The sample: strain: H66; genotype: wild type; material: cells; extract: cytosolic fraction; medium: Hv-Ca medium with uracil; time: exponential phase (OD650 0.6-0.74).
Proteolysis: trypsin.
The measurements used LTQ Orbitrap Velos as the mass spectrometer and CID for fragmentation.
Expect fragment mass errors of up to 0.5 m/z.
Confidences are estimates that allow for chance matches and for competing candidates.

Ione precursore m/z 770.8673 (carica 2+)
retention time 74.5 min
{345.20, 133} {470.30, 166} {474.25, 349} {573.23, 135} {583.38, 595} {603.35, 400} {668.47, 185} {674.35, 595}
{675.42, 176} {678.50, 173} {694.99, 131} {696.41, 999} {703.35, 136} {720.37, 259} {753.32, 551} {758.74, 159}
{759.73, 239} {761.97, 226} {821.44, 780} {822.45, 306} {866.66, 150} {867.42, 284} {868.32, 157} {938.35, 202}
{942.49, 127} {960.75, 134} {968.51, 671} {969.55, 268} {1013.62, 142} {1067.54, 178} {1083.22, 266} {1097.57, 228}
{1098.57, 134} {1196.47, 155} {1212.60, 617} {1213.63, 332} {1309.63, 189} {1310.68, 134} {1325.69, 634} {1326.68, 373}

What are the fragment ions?
345.20	y3 +LGR
474.25	y4 +E
603.35	y5 +E
674.35	y6 +A
821.44	y7 +F
968.51	y8 +F
1097.57	y9 +E
1212.60	y10 +D
1325.69	y11 +I
573.23	b5
720.37	b6 +F
867.42	b7 +F
938.35	b8 +A
1067.54	b9 +E
1196.47	b10 +E
1309.63	b11 +L
703.35	b6-NH3
761.97	parent-H2O²⁺
675.42	y6 isotope
822.45	y7 isotope
868.32	b7 isotope
969.55	y8 isotope
1098.57	y9 isotope
1213.63	y10 isotope
1310.68	b11 isotope
1326.68	y11 isotope

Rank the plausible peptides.
SQIDEFFAEELGR (99%)

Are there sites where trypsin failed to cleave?
None.

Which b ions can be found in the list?
b5, b6, b7, b8, b9, b10 and b11.

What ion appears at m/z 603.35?
m/z 603.35: y5, the last 5 residues (EELGR), charge 1+.